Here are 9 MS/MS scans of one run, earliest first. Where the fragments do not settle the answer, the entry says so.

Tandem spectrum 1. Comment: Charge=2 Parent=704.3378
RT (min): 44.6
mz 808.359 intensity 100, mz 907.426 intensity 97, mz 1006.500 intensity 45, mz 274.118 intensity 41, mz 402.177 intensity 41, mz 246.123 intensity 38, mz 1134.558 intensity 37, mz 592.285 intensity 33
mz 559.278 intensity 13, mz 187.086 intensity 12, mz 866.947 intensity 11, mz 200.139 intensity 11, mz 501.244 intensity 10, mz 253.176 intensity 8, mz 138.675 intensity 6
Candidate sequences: {"SWQVVSEK(+27.99)C(+57.02)TR": 0.85}
Formula: C59H94N18O20S | Bonds covered: 5 of 10 | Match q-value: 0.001
Annotated peaks: 246.123 is a2 | 274.118 is b2 | 402.177 is b3 | 501.244 is b4 | 592.285 is y4 | 808.359 is y6 | 907.426 is y7 | 1006.500 is y8 | 1134.558 is y9

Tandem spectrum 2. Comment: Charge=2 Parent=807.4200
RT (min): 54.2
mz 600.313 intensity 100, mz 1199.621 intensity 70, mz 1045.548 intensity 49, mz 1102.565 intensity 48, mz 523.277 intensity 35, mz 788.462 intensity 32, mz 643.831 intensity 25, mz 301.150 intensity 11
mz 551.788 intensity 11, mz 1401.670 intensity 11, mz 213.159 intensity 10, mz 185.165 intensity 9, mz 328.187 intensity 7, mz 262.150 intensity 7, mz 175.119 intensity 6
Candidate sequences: {"VLDSPGPC(+57.02)GK(+27.99)LTVSR": 0.60, "VLDSPGPC(+57.02)GKLT(+27.99)VSR": 0.15, "VLDSPGPC(+57.02)GKLTVS(+27.99)R": 0.05}
The doubt is over which residue is modified.
Annotated peaks, assuming the first: 175.119 is y1 | 185.165 is a2 | 213.159 is b2 | 262.150 is y2 | 328.187 is b3 | 523.277 is y9^2 | 551.788 is y10^2 | 600.313 is y11^2 | 643.831 is y12^2 | 788.462 is y7 | 1045.548 is y9 | 1102.565 is y10 | 1199.621 is y11 | 1401.670 is y13

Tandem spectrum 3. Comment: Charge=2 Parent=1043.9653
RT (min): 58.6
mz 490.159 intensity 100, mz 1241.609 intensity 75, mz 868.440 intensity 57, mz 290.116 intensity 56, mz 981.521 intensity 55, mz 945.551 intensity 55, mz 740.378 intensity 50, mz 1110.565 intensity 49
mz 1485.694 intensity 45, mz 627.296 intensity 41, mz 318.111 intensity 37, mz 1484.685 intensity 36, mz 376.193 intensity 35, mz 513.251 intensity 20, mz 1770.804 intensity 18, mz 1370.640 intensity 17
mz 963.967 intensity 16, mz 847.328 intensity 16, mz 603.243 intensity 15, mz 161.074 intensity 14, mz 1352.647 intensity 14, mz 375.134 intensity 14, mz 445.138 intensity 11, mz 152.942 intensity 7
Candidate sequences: {"(+57.02)-MEGDLNEMEIQLNHSNR": 0.70}
Annotated peaks: 161.074 is a1 | 290.116 is a2 | 318.111 is b2 | 375.134 is b3 | 376.193 is y3 | 490.159 is b4 | 513.251 is y4 | 603.243 is b5 | 627.296 is y5 | 740.378 is y6 | 868.440 is y7 | 981.521 is y8 | 1110.565 is y9 | 1241.609 is y10 | 1352.647 is y11-H2O | 1370.640 is y11 | 1484.685 is y12 | 1485.694 is y12 13C

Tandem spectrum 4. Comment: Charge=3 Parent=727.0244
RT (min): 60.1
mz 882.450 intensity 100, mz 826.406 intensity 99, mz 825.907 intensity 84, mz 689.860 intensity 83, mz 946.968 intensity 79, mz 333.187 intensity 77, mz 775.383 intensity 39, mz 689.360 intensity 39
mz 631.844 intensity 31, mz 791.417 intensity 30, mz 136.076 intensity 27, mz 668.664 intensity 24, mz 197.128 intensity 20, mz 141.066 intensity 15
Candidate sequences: no reliable match

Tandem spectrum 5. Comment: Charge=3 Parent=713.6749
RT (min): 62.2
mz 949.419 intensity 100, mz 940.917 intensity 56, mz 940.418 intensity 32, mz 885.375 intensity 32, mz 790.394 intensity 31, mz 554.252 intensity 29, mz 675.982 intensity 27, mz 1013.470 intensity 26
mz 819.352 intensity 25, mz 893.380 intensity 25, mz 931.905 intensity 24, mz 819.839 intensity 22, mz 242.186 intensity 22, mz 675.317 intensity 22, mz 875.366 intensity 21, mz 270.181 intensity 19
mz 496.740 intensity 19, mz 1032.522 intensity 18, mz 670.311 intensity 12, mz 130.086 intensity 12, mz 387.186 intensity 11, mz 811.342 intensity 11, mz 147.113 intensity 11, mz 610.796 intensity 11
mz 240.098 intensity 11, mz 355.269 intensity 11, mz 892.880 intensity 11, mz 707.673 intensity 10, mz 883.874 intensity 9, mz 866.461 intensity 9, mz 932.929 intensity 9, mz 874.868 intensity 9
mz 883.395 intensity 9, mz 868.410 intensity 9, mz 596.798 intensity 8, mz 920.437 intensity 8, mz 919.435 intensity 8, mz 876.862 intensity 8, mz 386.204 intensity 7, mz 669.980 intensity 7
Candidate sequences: {"IKLEQQVDDLEGSLEQEK + a calcium ion in place of two protons (+37.947 Da) (site open)": 0.90}
Annotated peaks: 130.086 is y1-NH3 | 147.113 is y1 | 242.186 is b2 | 355.269 is b3 | 386.204 is y3-H2O | 387.186 is y3-NH3 | 496.740 is b8^2 | 554.252 is b9^2 | 610.796 is b10^2 | 675.317 is b11^2 | 675.982 is y17^3 | 707.673 is precursor-H2O^3 | 790.394 is y7 | 868.410 is b15^2 | 883.874 is y15-H2O^2 | 892.880 is y15^2 | 919.435 is y8 | 920.437 is y8 13C | 940.418 is y16-H2O^2 | 940.917 is y16-NH3^2 | 949.419 is y16^2 | 1013.470 is y17^2 | 1032.522 is y9

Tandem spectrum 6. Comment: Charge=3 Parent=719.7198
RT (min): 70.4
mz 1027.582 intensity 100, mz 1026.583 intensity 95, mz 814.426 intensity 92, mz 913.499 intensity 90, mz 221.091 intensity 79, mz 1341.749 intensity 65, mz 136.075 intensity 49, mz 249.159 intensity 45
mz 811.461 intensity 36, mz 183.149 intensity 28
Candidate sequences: {"YGVSEPLASNIIVAK(+27.99)HQFR": 0.40}
Annotated peaks: 136.075 is immonium Y | 221.091 is b2 | 811.461 is y14^2 | 814.426 is y6 | 913.499 is y7 | 1026.583 is y8 | 1027.582 is y8 13C

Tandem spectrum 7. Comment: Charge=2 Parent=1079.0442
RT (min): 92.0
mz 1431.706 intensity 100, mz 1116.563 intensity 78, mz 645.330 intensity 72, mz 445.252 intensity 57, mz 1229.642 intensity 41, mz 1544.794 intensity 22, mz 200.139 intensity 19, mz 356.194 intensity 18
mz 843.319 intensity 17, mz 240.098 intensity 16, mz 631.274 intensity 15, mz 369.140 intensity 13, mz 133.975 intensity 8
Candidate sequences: {"NLQQEISDLTEQIAEGGK(+27.99)R": 0.40}
Annotated peaks: 200.139 is a2 | 356.194 is b3 | 445.252 is y4 | 645.330 is y6 | 1116.563 is y10 | 1229.642 is y11 | 1431.706 is y13 | 1544.794 is y14

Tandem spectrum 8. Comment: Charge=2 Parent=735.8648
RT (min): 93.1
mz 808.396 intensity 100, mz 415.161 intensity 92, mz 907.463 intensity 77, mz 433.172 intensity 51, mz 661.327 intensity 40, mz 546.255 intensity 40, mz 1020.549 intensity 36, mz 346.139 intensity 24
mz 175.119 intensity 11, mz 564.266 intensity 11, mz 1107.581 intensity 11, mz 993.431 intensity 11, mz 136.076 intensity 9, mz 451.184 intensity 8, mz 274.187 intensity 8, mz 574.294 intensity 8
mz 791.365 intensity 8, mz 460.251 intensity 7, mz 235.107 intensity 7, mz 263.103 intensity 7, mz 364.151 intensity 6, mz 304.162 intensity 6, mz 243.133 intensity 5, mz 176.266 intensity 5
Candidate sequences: {"(+27.99)-SFTSLVFSNGVER": 0.85}
Formula: C65H99N17O22 | Bonds covered: 10 of 12 | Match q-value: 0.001
Annotated peaks: 175.119 is y1 | 235.107 is a2 | 263.103 is b2 | 304.162 is y2 | 346.139 is b3-H2O | 364.151 is b3 | 433.172 is b4-H2O | 451.184 is b4 | 460.251 is y4 | 546.255 is b5-H2O | 564.266 is b5 | 574.294 is y5 | 661.327 is y6 | 791.365 is y7-NH3 | 808.396 is y7 | 907.463 is y8 | 1020.549 is y9 | 1107.581 is y10

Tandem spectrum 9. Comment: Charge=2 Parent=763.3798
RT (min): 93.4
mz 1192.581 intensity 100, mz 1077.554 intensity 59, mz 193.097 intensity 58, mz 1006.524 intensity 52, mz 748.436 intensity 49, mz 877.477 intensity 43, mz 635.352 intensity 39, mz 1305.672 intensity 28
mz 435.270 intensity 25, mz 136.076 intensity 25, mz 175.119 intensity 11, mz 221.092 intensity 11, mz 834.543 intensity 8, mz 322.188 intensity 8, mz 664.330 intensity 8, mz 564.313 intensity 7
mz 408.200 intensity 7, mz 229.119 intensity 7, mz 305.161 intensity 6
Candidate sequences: {"GYIDAEELAEIFR": 0.99}
Formula: C69H104N16O23 | Bonds covered: 11 of 12 | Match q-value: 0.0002 | Specificity: one end was not made by the enzyme
Annotated peaks: 136.076 is immonium Y | 175.119 is y1 | 193.097 is a2 | 221.092 is b2 | 229.119 is int. ID | 305.161 is y2-NH3 | 322.188 is y2 | 435.270 is y3 | 564.313 is y4 | 635.352 is y5 | 748.436 is y6 | 877.477 is y7 | 1006.524 is y8 | 1077.554 is y9 | 1192.581 is y10 | 1305.672 is y11

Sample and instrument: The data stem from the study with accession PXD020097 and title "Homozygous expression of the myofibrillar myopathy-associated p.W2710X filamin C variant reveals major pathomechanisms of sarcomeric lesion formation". Organism: Mus musculus. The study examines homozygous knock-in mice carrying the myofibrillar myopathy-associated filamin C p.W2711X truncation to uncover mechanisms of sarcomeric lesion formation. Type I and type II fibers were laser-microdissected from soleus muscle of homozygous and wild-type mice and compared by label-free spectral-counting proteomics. Experimental condition: material: soleus muscle fiber sarcoplasm, laser-microdissected; extract: tryptic digest. The proteins were cleaved with trypsin. The instrument in this experiment was Q Exactive.